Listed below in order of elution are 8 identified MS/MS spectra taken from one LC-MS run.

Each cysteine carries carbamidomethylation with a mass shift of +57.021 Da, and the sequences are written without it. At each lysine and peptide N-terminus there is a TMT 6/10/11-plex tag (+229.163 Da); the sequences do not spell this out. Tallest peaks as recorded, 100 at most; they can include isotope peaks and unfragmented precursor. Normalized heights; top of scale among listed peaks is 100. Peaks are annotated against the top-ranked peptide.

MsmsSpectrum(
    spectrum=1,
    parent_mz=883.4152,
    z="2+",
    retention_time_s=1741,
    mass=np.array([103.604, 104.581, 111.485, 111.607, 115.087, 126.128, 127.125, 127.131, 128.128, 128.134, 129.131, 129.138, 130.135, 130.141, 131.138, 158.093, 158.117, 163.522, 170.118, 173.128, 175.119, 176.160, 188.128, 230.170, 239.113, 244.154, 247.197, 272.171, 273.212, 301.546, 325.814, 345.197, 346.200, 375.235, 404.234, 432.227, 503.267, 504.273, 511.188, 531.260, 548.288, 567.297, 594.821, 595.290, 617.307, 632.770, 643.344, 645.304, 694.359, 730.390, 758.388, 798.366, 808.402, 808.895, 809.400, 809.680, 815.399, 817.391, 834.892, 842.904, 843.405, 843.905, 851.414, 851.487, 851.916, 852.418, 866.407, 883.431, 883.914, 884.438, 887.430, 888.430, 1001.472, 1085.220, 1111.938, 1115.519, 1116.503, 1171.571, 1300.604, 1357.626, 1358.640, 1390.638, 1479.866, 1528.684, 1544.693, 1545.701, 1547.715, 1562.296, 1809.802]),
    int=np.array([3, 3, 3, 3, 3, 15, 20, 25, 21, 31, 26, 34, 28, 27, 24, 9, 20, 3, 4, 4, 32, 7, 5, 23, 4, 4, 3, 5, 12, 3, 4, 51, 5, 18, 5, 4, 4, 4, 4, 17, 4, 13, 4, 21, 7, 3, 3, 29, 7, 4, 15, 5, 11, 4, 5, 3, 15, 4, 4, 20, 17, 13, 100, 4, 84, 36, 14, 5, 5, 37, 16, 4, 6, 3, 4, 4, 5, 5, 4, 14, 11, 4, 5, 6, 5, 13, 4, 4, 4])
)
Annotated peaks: 175.12: y1; 375.24: y3; 345.20: b1; 531.26: b3; 645.30: b4; 758.39: b5; 887.43: b6; 1001.47: b7; 1115.52: b8; 158.09: y1-NH3; 815.40: y7-CH4SO; 1171.57: y10-CH4SO; 1300.60: y11-CH4SO; 1357.63: y12-CH4SO; 503.27: a3; 617.31: a4; 730.39: a5; 851.41: prec-CH4SO²⁺; 230.17: cleaved tag; 126.13: tag reporter; 127.13: tag reporter; 127.13: tag reporter; 128.13: tag reporter; 128.13: tag reporter; 129.13: tag reporter; 129.14: tag reporter; 130.14: tag reporter; 130.14: tag reporter; 131.14: tag reporter; 346.20: b1 13C; 851.92: prec-CH4SO²⁺ 13C; 852.42: prec-CH4SO²⁺ 13C2; 888.43: b6 13C; 1358.64: y12-CH4SO 13C
Best candidate: DGENLENNM(+15.99)ESLR 0.99
PTMs: oxidation on M9
Theoretical neutral mass: 1764.8151 Da
Matched intensity: 67%
Species: Mus musculus

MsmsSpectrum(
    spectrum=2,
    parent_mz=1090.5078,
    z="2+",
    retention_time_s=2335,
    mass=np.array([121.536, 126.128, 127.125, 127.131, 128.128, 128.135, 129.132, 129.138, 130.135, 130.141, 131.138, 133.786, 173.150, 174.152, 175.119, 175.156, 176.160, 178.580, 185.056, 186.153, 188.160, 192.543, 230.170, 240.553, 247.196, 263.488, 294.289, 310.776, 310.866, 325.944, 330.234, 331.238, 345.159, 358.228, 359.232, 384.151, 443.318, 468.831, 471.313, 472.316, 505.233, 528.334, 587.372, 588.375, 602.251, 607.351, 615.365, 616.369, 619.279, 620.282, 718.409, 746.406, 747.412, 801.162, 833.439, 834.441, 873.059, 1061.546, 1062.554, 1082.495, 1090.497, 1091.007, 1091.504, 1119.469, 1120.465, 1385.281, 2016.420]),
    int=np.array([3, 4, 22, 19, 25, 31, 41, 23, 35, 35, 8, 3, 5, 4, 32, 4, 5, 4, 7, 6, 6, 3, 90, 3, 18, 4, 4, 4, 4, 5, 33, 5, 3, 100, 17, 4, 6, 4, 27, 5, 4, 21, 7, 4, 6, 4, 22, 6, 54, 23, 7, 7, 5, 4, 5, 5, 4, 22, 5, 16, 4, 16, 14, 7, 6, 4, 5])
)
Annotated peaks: 175.12: y1; 505.23: y4; 619.28: y5; 1119.47: y9; 358.23: b1; 471.31: b2; 528.33: b3; 615.37: b4; 746.41: b5; 833.44: b6; 1061.55: b8; 602.25: y5-NH3; 330.23: a1; 443.32: a2; 587.37: a4; 718.41: a5; 230.17: cleaved tag; 126.13: tag reporter; 127.13: tag reporter; 127.13: tag reporter; 128.13: tag reporter; 128.14: tag reporter; 129.13: tag reporter; 129.14: tag reporter; 130.14: tag reporter; 130.14: tag reporter; 131.14: tag reporter; 331.24: a1 13C; 359.23: b1 13C; 472.32: b2 13C; 588.38: a4 13C; 616.37: b4 13C; 620.28: y5 13C; 747.41: b5 13C; 834.44: b6 13C; 1062.55: b8 13C; 1120.47: y9 13C
Best candidate: QLGSMSLDEQQDNSNER 0.99
PTMs: only the fixed ones
Theoretical neutral mass: 2179.0014 Da
Matched intensity: 82%
Species: Mus musculus

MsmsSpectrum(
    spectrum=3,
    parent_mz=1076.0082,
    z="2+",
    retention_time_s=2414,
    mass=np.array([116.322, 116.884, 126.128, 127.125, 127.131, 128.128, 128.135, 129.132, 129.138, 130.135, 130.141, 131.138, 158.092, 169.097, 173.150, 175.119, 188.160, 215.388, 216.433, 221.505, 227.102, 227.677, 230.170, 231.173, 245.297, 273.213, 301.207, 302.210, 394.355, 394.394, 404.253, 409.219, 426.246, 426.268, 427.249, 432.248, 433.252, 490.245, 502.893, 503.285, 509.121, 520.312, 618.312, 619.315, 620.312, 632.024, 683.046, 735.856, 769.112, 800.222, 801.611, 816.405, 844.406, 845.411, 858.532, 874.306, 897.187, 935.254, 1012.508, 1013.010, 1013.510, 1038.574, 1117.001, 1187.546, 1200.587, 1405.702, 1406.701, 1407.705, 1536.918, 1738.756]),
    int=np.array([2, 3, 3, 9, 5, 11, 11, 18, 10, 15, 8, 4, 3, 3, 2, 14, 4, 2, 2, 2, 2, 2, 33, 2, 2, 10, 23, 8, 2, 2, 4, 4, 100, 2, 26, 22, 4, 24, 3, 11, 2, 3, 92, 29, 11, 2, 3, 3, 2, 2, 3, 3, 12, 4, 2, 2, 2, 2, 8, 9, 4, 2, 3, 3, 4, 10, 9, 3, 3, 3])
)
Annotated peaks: 175.12: y1; 490.25: y4; 301.21: b1; 432.25: b2; 503.29: b3; 618.31: b4; 844.41: b6; 158.09: y1-NH3; 426.25: y4-CH4SO; 273.21: a1; 404.25: a2; 169.10: PA internal; 227.10: PE internal; 230.17: cleaved tag; 126.13: tag reporter; 127.13: tag reporter; 127.13: tag reporter; 128.13: tag reporter; 128.14: tag reporter; 129.13: tag reporter; 129.14: tag reporter; 130.14: tag reporter; 130.14: tag reporter; 131.14: tag reporter; 231.17: cleaved tag 13C; 302.21: b1 13C; 427.25: y4-CH4SO 13C; 433.25: b2 13C; 619.32: b4 13C; 845.41: b6 13C
Best candidate: AMADPEVQQIM(+15.99)SDPAM(+15.99)R 0.90
PTMs: oxidation on M11 and oxidation on M16
Theoretical neutral mass: 2150.0009 Da
Matched intensity: 79%
Species: Mus musculus

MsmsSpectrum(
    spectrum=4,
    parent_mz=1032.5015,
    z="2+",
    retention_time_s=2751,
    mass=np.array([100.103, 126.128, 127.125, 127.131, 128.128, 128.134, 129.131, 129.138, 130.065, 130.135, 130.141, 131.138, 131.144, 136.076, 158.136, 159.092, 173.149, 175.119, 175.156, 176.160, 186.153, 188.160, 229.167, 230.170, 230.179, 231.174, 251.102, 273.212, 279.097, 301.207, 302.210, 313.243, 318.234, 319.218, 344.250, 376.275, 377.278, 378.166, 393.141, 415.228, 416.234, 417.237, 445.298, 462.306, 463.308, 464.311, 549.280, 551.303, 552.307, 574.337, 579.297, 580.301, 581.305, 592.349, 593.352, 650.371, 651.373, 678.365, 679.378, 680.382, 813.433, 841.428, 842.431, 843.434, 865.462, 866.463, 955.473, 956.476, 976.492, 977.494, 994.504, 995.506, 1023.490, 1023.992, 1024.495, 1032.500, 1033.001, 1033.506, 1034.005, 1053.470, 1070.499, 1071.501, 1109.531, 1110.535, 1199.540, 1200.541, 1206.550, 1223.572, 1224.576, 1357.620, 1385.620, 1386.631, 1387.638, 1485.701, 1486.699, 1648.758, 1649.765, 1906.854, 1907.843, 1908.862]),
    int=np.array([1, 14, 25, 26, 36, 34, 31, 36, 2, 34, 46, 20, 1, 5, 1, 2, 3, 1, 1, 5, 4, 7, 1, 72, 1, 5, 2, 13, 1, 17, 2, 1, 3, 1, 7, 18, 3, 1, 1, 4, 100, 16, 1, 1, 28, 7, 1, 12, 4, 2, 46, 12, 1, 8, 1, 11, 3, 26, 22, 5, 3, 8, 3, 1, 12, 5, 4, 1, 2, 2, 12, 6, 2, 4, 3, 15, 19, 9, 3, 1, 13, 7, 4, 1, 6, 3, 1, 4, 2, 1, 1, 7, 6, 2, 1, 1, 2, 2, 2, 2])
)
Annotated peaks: 376.28: y1; 463.31: y2; 592.35: y3; 679.38: y4; 865.46: y5; 994.50: y6; 1109.53: y7; 1223.57: y8; 1386.63: y9; 1485.70: y10; 1648.76: y11; 301.21: b1; 416.23: b2; 579.30: b3; 678.37: b4; 841.43: b5; 955.47: b6; 1070.50: b7; 1199.54: b8; 1385.62: b9; 445.30: y2-H2O; 574.34: y3-H2O; 976.49: y6-H2O; 1206.55: y8-NH3; 1053.47: b7-NH3; 273.21: a1; 551.30: a3; 650.37: a4; 813.43: a5; 1357.62: a9; 1023.49: prec-H2O²⁺; 1023.99: prec-NH3²⁺; 1032.50: prec²⁺; 251.10: DY-CO internal; 279.10: DY internal; 378.17: DYV internal; 393.14: YND internal; 136.08: immonium Y; 159.09: immonium W; 230.17: cleaved tag; 126.13: tag reporter; 127.13: tag reporter; 127.13: tag reporter; 128.13: tag reporter; 128.13: tag reporter; 129.13: tag reporter; 129.14: tag reporter; 130.14: tag reporter; 130.14: tag reporter; 131.14: tag reporter; 131.14: tag reporter; 231.17: cleaved tag 13C; 302.21: b1 13C; 377.28: y1 13C; 417.24: b2 13C; 464.31: y2 13C; 552.31: a3 13C; 580.30: b3 13C; 581.31: b3 13C2; 593.35: y3 13C; 651.37: a4 13C; 680.38: y4 13C; 842.43: b5 13C; 843.43: b5 13C2; 866.46: y5 13C; 956.48: b6 13C; 977.49: y6-H2O 13C; 995.51: y6 13C; 1024.50: prec-NH3²⁺ 13C; 1033.00: prec²⁺ 13C; 1033.51: prec²⁺ 13C2; 1034.01: prec²⁺ 13C3; 1071.50: b7 13C; 1110.54: y7 13C; 1200.54: b8 13C; 1224.58: y8 13C; 1387.64: y9 13C; 1486.70: y10 13C
Best candidate: ADYVYNDEWSESK 0.99
PTMs: only the fixed ones
Theoretical neutral mass: 2062.9889 Da
Matched intensity: 94%
Species: Mus musculus

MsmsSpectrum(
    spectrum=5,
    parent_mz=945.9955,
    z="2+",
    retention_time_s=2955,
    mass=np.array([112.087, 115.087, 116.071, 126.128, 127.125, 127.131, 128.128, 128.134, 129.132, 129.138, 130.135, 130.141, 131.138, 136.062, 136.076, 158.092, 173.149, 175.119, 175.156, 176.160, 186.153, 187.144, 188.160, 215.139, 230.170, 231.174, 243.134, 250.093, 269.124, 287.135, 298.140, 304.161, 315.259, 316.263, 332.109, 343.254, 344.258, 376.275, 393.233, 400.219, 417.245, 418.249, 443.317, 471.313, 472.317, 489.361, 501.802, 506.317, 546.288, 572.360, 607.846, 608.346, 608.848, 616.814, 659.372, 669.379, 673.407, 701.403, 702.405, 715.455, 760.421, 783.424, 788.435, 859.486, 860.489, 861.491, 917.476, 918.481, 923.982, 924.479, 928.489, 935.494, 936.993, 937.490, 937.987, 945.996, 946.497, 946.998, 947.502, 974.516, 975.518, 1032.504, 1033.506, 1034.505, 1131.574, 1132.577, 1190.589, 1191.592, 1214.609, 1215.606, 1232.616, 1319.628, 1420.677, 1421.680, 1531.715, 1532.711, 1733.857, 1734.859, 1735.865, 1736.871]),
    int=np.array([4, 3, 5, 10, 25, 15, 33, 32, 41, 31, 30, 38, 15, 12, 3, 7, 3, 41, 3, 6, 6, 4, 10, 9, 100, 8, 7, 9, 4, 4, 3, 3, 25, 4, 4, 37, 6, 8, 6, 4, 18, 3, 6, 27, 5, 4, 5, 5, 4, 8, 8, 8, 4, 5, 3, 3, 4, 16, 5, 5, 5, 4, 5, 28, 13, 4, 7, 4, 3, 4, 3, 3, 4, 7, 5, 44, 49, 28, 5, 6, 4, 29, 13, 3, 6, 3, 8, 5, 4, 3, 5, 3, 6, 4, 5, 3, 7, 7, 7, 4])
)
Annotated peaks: 175.12: y1; 304.16: y2; 417.25: y3; 546.29: y4; 659.37: y5; 760.42: y6; 859.49: y7; 974.52: y8; 1190.59: y10; 1319.63: y11; 1420.68: y12; 343.25: b1; 471.31: b2; 572.36: b3; 701.40: b4; 788.44: b5; 917.48: b6; 1032.50: b7; 1131.57: b8; 1232.62: b9; 158.09: y1-NH3; 287.14: y2-NH3; 400.22: y3-NH3; 1531.72: y13-NH3; 1214.61: b9-H2O; 315.26: a1; 443.32: a2; 673.41: a4; 936.99: prec-H2O²⁺; 937.49: prec-NH3²⁺; 946.00: prec²⁺; 187.14: TL-CO internal; 215.14: TL internal; 243.13: LE internal; 332.11: SED internal; 112.09: immonium R-NH3; 230.17: cleaved tag; 126.13: tag reporter; 127.13: tag reporter; 127.13: tag reporter; 128.13: tag reporter; 128.13: tag reporter; 129.13: tag reporter; 129.14: tag reporter; 130.14: tag reporter; 130.14: tag reporter; 131.14: tag reporter; 231.17: cleaved tag 13C; 316.26: a1 13C; 344.26: b1 13C; 418.25: y3 13C; 472.32: b2 13C; 702.41: b4 13C; 860.49: y7 13C; 861.49: y7 13C2; 918.48: b6 13C; 937.99: prec-NH3²⁺ 13C; 946.50: prec²⁺ 13C; 947.00: prec²⁺ 13C2; 947.50: prec²⁺ 13C3; 975.52: y8 13C; 1033.51: b7 13C; 1034.51: b7 13C2; 1132.58: b8 13C; 1191.59: y10 13C; 1215.61: b9-H2O 13C; 1421.68: y12 13C; 1532.71: y13-NH3 13C
Best candidate: LQTESEDVTLELER 0.99
PTMs: only the fixed ones
Theoretical neutral mass: 1889.9785 Da
Matched intensity: 85%
Species: Mus musculus

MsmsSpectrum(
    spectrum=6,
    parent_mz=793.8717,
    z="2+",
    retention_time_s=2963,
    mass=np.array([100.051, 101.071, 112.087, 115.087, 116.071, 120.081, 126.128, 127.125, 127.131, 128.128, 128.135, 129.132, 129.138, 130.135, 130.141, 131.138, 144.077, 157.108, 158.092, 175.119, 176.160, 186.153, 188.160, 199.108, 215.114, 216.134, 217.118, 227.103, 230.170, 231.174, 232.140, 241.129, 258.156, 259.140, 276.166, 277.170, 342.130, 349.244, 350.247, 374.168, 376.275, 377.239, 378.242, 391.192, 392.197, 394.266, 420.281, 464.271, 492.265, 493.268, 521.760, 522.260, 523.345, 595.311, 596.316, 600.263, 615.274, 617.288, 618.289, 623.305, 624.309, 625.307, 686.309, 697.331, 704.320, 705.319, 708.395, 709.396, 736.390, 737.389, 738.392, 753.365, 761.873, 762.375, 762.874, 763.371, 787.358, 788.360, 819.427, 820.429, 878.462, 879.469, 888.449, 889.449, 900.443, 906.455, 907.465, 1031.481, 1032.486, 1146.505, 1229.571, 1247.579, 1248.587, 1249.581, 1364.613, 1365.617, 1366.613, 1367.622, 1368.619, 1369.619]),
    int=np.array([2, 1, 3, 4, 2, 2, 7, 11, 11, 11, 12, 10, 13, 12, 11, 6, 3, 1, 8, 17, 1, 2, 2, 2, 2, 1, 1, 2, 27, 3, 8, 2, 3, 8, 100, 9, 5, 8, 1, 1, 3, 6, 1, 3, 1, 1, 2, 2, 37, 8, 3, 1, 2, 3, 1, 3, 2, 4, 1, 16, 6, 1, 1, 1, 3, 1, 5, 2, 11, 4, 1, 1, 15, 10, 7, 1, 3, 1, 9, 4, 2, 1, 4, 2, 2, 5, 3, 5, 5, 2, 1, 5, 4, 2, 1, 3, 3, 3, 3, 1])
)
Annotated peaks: 175.12: y1; 276.17: y2; 391.19: y3; 617.29: y5; 704.32: y6; 377.24: b1; 492.27: b2; 623.31: b3; 736.39: b4; 157.11: y1-H2O; 158.09: y1-NH3; 258.16: y2-H2O; 259.14: y2-NH3; 374.17: y3-NH3; 600.26: y5-NH3; 686.31: y6-H2O; 787.36: y7-CH4SO; 900.44: y8-CH4SO; 1031.48: y9-CH4SO; 1146.51: y10-CH4SO; 819.43: b5-CH4SO; 906.46: b6-CH4SO; 1247.58: b9-CH4SO; 349.24: a1; 464.27: a2; 595.31: a3; 708.40: a4; 761.87: prec-CH4SO²⁺; 199.11: PE-CO internal; 227.10: PE internal; 342.13: PED internal; 112.09: immonium R-NH3; 120.08: immonium F; 230.17: cleaved tag; 126.13: tag reporter; 127.13: tag reporter; 127.13: tag reporter; 128.13: tag reporter; 128.14: tag reporter; 129.13: tag reporter; 129.14: tag reporter; 130.14: tag reporter; 130.14: tag reporter; 131.14: tag reporter; 231.17: cleaved tag 13C; 277.17: y2 13C; 350.25: a1 13C; 378.24: b1 13C; 392.20: y3 13C; 493.27: b2 13C; 596.32: a3 13C; 618.29: y5 13C; 624.31: b3 13C; 625.31: b3 13C2; 705.32: y6 13C; 709.40: a4 13C; 737.39: b4 13C; 738.39: b4 13C2; 762.38: prec-CH4SO²⁺ 13C; 762.87: prec-CH4SO²⁺ 13C2; 763.37: prec-CH4SO²⁺ 13C3; 788.36: y7-CH4SO 13C; 820.43: b5-CH4SO 13C; 907.47: b6-CH4SO 13C; 1032.49: y9-CH4SO 13C; 1248.59: b9-CH4SO 13C; 1249.58: b9-CH4SO 13C2
Best candidate: FDMLM(+15.99)SPEDTR 0.99
PTMs: oxidation on M5
Theoretical neutral mass: 1585.7319 Da
Matched intensity: 88%
Species: Mus musculus

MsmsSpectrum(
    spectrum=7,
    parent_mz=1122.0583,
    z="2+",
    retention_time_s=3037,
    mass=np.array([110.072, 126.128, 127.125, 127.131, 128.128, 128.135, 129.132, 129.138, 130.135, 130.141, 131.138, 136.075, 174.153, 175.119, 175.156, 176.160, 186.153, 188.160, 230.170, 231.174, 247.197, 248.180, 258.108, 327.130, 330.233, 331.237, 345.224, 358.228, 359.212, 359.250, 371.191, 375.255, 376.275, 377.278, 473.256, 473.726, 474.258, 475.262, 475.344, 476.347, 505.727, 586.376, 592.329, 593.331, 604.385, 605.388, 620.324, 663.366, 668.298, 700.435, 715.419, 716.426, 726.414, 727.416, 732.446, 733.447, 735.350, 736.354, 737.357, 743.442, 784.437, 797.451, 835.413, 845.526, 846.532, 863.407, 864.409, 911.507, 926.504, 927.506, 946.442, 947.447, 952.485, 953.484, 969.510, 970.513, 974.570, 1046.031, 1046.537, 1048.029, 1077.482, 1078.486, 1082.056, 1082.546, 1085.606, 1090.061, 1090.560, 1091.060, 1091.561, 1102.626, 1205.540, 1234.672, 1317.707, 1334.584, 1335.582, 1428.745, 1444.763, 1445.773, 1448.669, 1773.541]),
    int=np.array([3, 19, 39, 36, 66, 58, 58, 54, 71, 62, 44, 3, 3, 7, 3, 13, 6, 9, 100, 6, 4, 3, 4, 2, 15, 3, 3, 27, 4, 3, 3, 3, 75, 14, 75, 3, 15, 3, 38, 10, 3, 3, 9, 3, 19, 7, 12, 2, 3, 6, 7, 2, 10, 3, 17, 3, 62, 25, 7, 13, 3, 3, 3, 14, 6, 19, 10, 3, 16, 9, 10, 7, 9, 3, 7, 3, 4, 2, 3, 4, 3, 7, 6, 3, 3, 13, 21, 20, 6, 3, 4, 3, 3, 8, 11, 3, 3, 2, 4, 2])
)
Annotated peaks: 376.28: y1; 475.34: y2; 604.39: y3; 732.45: y4; 845.53: y5; 974.57: y6; 1102.63: y7; 358.23: b1; 473.26: b2; 620.32: b3; 735.35: b4; 863.41: b5; 359.25: y1-NH3; 586.38: y3-H2O; 715.42: y4-NH3; 1085.61: y7-NH3; 1444.76: y10-CH4SO; 946.44: b6-CH4SO; 1077.48: b7-CH4SO; 1205.54: b8-CH4SO; 1334.58: b9-CH4SO; 330.23: a1; 592.33: a3; 835.41: a5; 1090.06: prec-CH4SO²⁺; 258.11: QE internal; 371.19: QEI internal; 230.17: cleaved tag; 126.13: tag reporter; 127.13: tag reporter; 127.13: tag reporter; 128.13: tag reporter; 128.14: tag reporter; 129.13: tag reporter; 129.14: tag reporter; 130.14: tag reporter; 130.14: tag reporter; 131.14: tag reporter; 231.17: cleaved tag 13C; 331.24: a1 13C; 377.28: y1 13C; 474.26: b2 13C; 475.26: b2 13C2; 476.35: y2 13C; 593.33: a3 13C; 605.39: y3 13C; 716.43: y4-NH3 13C; 733.45: y4 13C; 736.35: b4 13C; 737.36: b4 13C2; 846.53: y5 13C; 864.41: b5 13C; 947.45: b6-CH4SO 13C; 1090.56: prec-CH4SO²⁺ 13C; 1091.06: prec-CH4SO²⁺ 13C2; 1091.56: prec-CH4SO²⁺ 13C3; 1335.58: b9-CH4SO 13C; 1445.77: y10-CH4SO 13C
Best candidate: QDFDQM(+15.99)MQEIQEVK 0.98
PTMs: oxidation on M6
Theoretical neutral mass: 2242.1016 Da
Matched intensity: 86%
Species: Mus musculus

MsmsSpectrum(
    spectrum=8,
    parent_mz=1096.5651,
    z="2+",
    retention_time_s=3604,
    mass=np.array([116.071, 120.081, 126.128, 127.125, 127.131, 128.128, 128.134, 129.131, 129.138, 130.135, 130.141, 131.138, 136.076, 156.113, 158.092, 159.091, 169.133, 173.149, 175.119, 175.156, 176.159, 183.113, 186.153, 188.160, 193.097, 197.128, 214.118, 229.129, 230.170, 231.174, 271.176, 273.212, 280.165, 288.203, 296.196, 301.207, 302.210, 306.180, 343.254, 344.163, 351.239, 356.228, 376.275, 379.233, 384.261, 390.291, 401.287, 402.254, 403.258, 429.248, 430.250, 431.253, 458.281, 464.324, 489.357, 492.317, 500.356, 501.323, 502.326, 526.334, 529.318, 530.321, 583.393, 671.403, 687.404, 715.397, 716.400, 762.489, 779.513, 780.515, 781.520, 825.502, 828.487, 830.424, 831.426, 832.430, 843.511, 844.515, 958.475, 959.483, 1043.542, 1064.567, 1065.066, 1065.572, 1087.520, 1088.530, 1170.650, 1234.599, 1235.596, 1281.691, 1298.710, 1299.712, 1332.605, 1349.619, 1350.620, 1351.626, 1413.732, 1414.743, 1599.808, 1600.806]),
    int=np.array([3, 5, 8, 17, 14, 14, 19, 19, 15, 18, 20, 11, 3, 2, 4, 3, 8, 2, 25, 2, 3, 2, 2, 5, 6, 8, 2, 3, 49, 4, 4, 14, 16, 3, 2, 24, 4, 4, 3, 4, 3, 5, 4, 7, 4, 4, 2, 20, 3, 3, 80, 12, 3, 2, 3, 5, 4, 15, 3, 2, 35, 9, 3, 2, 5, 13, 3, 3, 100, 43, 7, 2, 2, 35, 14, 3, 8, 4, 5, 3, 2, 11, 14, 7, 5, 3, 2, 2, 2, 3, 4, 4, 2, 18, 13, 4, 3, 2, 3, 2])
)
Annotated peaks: 175.12: y1; 288.20: y2; 401.29: y3; 500.36: y4; 843.51: y7; 301.21: b1; 430.25: b2; 529.32: b3; 715.40: b4; 830.42: b5; 958.48: b6; 1087.52: b7; 1234.60: b8; 1349.62: b9; 158.09: y1-NH3; 271.18: y2-NH3; 384.26: y3-NH3; 583.39: y5-CH4SO; 779.51: y7-CH4SO; 1170.65: y10-CH4SO; 1298.71: y11-CH4SO; 1413.73: y12-CH4SO; 1599.81: y13-CH4SO; 1332.61: b9-NH3; 273.21: a1; 402.25: a2; 501.32: a3; 687.40: a4; 1064.57: prec-CH4SO²⁺; 169.13: PV-CO internal; 197.13: PV internal; 344.16: PVM(+15.99) internal; 120.08: immonium F; 159.09: immonium W; 230.17: cleaved tag; 126.13: tag reporter; 127.13: tag reporter; 127.13: tag reporter; 128.13: tag reporter; 128.13: tag reporter; 129.13: tag reporter; 129.14: tag reporter; 130.14: tag reporter; 130.14: tag reporter; 131.14: tag reporter; 231.17: cleaved tag 13C; 302.21: b1 13C; 403.26: a2 13C; 431.25: b2 13C; 502.33: a3 13C; 530.32: b3 13C; 716.40: b4 13C; 780.52: y7-CH4SO 13C; 781.52: y7-CH4SO 13C2; 831.43: b5 13C; 832.43: b5 13C2; 844.52: y7 13C; 959.48: b6 13C; 1065.07: prec-CH4SO²⁺ 13C; 1065.57: prec-CH4SO²⁺ 13C2; 1088.53: b7 13C; 1235.60: b8 13C; 1299.71: y11-CH4SO 13C; 1350.62: b9 13C; 1351.63: b9 13C2; 1414.74: y12-CH4SO 13C; 1600.81: y13-CH4SO 13C
Best candidate: AEVWDQEFDPVM(+15.99)VILR 0.99
PTMs: oxidation on M12
Theoretical neutral mass: 2191.1186 Da
Matched intensity: 88%
Species: Mus musculus

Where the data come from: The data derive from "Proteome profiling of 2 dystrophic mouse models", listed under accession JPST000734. The sample is from Mus musculus. The sample: strain: C57BL/6 background; material: tibialis anterior muscle; health: mixed: healthy and Duchenne muscular dystrophy models; time: 16 weeks of age; multiplexed genotypes: wild type, mdx, mdx52 (3 mice each); fraction: IEF fraction 10. Protease for the digest: trypsin. Instrument: Q Exactive (fragmentation by HCD).